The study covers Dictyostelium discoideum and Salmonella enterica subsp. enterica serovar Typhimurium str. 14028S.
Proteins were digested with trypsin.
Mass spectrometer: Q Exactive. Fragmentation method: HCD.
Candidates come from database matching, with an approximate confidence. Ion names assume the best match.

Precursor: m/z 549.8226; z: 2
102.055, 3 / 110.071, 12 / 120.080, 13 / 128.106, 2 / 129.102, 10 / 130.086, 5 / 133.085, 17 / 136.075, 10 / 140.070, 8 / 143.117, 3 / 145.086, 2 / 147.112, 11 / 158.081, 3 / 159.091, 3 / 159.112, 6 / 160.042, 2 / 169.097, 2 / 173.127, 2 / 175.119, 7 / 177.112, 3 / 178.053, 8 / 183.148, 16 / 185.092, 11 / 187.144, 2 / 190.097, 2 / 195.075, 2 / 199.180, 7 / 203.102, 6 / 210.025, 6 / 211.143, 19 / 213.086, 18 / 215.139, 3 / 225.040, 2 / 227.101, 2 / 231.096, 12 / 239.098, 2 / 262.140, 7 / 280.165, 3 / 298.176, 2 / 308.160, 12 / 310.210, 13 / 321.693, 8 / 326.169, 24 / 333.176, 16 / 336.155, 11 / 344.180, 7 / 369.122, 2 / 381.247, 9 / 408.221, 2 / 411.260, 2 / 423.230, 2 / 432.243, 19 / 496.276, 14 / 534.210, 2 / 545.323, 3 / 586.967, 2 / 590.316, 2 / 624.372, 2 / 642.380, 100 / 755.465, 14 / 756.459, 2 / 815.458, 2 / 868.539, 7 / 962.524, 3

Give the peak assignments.
y6+ 642.380, b3-H2O+ 326.169, int IP 211.143, y4+ 432.243, b2-H2O+ 213.086, y3+ 333.176, int IP-CO 183.148, y7+ 755.465, int PIVAD 496.276, int PIV 310.210, b2+ 231.096, y1+ 147.112, y1-H2O+ 129.102, int PIVA 381.247, y6++ 321.693, y8+ 868.539, b3+ 344.180, y2+ 262.140, a2+ 203.102, y1-NH3+ 130.086, y5+ 545.323, int TI 215.139, a1+ 102.055, y6-H2O+ 624.372, int TI-CO 187.144

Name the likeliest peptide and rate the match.
  ETIIPIVADK (near certain)

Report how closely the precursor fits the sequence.
Computed m/z 549.8239, giving -2.3 ppm error.

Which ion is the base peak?
The ion at m/z 642.380 is y6+, corresponding to the last 6 residues (PIVADK), charge 1+.